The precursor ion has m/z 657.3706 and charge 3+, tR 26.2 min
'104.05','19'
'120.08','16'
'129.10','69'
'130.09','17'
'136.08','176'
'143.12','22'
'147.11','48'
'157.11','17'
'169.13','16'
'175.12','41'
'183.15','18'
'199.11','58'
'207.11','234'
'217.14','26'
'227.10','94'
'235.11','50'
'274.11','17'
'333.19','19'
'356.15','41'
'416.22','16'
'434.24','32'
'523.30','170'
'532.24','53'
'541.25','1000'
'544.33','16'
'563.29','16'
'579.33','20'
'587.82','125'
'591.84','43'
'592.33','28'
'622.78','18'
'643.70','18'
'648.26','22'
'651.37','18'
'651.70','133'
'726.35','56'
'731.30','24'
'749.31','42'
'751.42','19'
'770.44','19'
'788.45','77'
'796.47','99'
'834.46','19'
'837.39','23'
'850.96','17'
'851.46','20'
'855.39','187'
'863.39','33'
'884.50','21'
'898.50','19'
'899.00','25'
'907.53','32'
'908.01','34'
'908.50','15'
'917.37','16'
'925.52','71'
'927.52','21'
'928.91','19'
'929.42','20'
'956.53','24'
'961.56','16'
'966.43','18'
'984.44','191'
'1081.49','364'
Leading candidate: RIQVIADETRPFLQGAR, 99%
Modifications: none
Molecular formula: C86H144N28O25
Theoretical neutral mass: 1969.0857 Da
Error: +2.1 ppm
Explained intensity: 23%
Cleavages seen: 8 of 16
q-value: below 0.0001
Measured neutral mass: 1969.090 Da
Peak labels: immonium F 120.08, y1-H2O 157.11, y1 175.12, y9++ 523.30, y5 544.33, y10++ 587.82, b10++ 591.84, parent-H2O+++ 651.37, parent-NH3+++ 651.70, b13++ 770.44, y7 788.45, b7 796.47, b14++ 834.46, y15++ 850.96, y15++ isotope 851.46, b16++ 898.50, y16-NH3++ 899.00, b8-NH3 908.50, b8 925.52, y8-NH3 927.52
Probable co-eluting peptide: AYPEEYETWK (2+, m/z 658.30): y1 147.11, b2 235.11, y2 333.19, y3 434.24, y4 563.29, y5 726.35, y6 855.39, y7 984.44, y8 1081.49

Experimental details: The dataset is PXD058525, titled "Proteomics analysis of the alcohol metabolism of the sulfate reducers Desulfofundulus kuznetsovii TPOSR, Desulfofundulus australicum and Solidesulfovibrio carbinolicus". Conditions of this sample: material: cells; genotype: wild type; treatment: electron donor: methanol; dose: 20 mM; medium: sulfate basal medium with cobalt and vitamin B12; time: mid-exponential phase. Proteolysis was carried out with trypsin. Which instrument and fragmentation? Orbitrap Exploris 480 and HCD.